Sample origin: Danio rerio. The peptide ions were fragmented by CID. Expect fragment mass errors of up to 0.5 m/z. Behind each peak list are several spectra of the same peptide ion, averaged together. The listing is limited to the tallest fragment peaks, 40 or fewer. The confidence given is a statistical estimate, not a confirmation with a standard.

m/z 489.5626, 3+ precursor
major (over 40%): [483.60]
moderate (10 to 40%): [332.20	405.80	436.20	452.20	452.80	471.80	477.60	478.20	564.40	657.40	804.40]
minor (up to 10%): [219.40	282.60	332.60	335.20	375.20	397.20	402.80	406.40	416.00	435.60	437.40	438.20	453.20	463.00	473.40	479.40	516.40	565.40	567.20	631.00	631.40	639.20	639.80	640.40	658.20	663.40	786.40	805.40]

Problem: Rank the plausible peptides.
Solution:
#1 TSSYAFFVQTC(+57.02)R | 99%

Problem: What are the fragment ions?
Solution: y5++ (332.20), y2 (335.20), b7++ (402.80), y6++ (405.80), y3 (436.20), y3 isotope (437.40), b8++ (452.20), precursor-H2O+++ (483.60), b9++ (516.40), y4 (564.40), y4 isotope (565.40), y10++ (639.80), b6 (657.40), y5 (663.40), b7-H2O (786.40), b7 (804.40), b7 isotope (805.40)

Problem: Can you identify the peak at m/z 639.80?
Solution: mz=639.80; ion=y10++; description=the last 10 residues (SYAFFVQTCR), charge 2+

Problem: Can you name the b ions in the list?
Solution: b6, b7, b8 and b9.

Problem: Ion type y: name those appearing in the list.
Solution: y2, y3, y4, y5, y6 and y10.